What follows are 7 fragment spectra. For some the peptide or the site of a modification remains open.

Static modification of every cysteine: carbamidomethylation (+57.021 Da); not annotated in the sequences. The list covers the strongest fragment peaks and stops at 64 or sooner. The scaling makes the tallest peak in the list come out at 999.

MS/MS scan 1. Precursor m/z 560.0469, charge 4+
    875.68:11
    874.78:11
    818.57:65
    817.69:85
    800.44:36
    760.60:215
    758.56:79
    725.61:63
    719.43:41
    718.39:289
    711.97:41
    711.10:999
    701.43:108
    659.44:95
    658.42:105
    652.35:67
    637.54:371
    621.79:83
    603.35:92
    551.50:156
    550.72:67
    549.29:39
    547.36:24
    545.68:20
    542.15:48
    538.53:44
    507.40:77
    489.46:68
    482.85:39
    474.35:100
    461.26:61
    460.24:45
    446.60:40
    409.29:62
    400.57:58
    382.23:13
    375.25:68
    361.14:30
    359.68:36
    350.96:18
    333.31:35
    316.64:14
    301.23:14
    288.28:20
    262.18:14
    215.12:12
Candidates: {"GNKVNIVKGEAYFVDNNSLR": 0.90}
Monoisotopic mass: 2236.1600 Da
Bond coverage: 7 of 19
Fragment ions:
  375.25 y3
  409.29 y7^2
  482.85 y8^2
  489.46 y4
  603.35 y5
  621.79 b17^3
  637.54 b12^2
  701.43 y6-NH3
  711.10 b13^2
  718.39 y6
  719.43 y6 M+1
  725.61 b7
  760.60 b14^2
  800.44 y7-NH3
  817.69 y7

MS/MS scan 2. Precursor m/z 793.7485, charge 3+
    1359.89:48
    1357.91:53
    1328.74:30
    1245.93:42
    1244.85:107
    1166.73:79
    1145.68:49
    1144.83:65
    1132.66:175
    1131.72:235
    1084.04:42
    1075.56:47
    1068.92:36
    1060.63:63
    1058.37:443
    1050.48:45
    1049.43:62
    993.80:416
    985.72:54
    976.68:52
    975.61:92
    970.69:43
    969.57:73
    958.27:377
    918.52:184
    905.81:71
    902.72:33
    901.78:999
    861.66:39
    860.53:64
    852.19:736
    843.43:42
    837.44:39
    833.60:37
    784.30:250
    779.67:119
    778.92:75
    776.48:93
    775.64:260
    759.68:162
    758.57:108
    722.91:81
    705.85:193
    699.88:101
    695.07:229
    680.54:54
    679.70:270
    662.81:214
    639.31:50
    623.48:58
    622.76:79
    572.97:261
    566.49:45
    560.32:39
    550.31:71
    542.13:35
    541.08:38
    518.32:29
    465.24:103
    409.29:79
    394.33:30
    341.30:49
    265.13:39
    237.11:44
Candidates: {"TYEAIVKGENISRPSVPESFR": 0.99}
Monoisotopic mass: 2378.2230 Da
Bond coverage: 9 of 20
Organism: Staphylococcus aureus
Fragment ions:
  237.11 a2
  265.13 b2
  409.29 y3
  465.24 b4
  550.31 a5
  560.32 b5-H2O
  662.81 y18^3
  695.07 y12^2
  699.88 y19-H2O^3
  705.85 y19^3
  759.68 y13^2
  779.67 b14^2 or y14-NH3^2
  852.19 y15^2
  901.78 y16^2
  918.52 y8
  958.27 y17^2
  993.80 y18^2
  1058.37 y19^2

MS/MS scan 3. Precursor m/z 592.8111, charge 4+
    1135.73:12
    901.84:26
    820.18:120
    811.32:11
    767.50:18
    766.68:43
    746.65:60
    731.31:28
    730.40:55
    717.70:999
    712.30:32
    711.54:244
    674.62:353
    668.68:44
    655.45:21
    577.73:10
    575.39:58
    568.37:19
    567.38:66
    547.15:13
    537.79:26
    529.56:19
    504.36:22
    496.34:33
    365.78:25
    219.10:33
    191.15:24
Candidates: {"AFEGFKVEQVKDLFYATFTK": 0.99}
Monoisotopic mass: 2367.2151 Da
Bond coverage: 9 of 19
Organism: Staphylococcus aureus
Fragment ions:
  191.15 a2
  219.10 b2
  365.78 y6^2
  496.34 y4
  567.38 y5
  568.37 y5 M+1
  655.45 y16^3
  674.62 y17^3
  711.54 y18-H2O^3
  717.70 y18^3
  730.40 y6
  731.31 y6 M+1
  746.65 b13^2
  766.68 y19^3
  820.18 b14^2
  901.84 b15^2
  1135.73 b10

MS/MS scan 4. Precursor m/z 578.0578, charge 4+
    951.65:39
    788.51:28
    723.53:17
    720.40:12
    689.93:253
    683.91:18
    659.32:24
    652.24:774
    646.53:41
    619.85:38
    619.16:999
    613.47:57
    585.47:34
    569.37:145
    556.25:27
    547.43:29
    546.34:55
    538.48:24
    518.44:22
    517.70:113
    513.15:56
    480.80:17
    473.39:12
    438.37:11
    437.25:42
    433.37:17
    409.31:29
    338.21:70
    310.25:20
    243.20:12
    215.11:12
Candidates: {"ELIVTNSIHLDEDRKPSNTK": 0.90}
Monoisotopic mass: 2308.2023 Da
Bond coverage: 5 of 19
Organism: Staphylococcus aureus
Fragment ions:
  243.20 b2
  437.25 b4-H2O
  438.37 b4-H2O M+1
  518.44 y13^3
  546.34 y5
  556.25 b5
  585.47 y15^3
  619.16 y16^3
  652.24 y11^2 or y17^3
  689.93 y18^3

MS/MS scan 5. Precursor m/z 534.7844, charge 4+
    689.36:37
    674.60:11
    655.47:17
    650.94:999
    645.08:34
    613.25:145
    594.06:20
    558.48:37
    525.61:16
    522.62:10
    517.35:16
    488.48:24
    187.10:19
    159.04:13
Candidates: {"SVLGDHVNQAGSLVEADRLR": 0.90}
Monoisotopic mass: 2135.1083 Da
Bond coverage: 3 of 19
Organism: Staphylococcus aureus
Fragment ions:
  558.48 y10^2
  613.25 y17^3 or y5-NH3
  650.94 y18^3
  689.36 b14^2

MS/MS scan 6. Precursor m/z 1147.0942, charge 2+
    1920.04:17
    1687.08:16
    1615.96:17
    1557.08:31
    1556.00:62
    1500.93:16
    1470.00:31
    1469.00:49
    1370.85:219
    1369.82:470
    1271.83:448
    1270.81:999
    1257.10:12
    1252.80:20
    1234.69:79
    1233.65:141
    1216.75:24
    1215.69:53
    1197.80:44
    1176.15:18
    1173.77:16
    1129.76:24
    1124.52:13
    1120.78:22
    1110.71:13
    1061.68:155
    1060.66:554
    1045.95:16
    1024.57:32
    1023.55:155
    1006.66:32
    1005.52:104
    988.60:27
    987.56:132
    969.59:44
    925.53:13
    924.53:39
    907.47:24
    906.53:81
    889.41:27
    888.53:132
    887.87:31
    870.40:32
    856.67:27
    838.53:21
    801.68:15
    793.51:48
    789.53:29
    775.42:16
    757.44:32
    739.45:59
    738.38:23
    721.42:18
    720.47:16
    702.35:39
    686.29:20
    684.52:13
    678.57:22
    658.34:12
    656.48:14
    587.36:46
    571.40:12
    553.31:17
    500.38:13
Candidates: {"SLMSSTMSVVPIPGLDFGVDLK": 0.90}
Monoisotopic mass: 2292.1745 Da
Bond coverage: 8 of 21
Organism: Staphylococcus aureus
Fragment ions:
  587.36 y11^2
  678.57 y6
  738.38 b7
  793.51 y7
  888.53 y8-H2O
  889.41 y8-H2O M+1
  906.53 b9-H2O or y8
  924.53 b9
  925.53 b9 M+1
  1005.52 b10-H2O
  1006.66 b10-H2O M+1
  1023.55 b10
  1024.57 b10 M+1
  1060.66 y10
  1061.68 y10 M+1
  1120.78 b11
  1215.69 b12-H2O
  1216.75 b12-H2O M+1
  1233.65 b12
  1234.69 b12 M+1
  1252.80 y12-H2O
  1270.81 y12
  1271.83 y12 M+1
  1369.82 y13
  1370.85 y13 M+1
  1469.00 y14
  1470.00 y14 M+1
  1500.93 b15
  1556.00 y15
  1557.08 y15 M+1
  1615.96 b16

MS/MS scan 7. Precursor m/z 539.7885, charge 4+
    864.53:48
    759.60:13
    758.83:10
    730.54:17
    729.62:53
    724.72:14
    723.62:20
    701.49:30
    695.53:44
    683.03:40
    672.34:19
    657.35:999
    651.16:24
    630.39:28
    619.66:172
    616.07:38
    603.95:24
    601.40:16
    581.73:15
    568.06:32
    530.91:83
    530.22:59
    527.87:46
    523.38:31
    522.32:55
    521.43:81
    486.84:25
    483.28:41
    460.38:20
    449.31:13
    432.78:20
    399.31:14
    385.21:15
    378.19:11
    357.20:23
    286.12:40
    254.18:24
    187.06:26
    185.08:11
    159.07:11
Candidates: {"VFDAYTTKALFGKWFHPK": 0.70}
Fragment ions:
  521.43 y13^3
  616.07 y10^2
  657.35 b12^2

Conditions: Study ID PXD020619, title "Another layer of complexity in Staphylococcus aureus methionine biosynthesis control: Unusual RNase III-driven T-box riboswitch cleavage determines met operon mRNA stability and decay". This one is from Staphylococcus aureus subsp. aureus str. Newman. Enzyme: trypsin. Fragment tolerance: 0.5 m/z.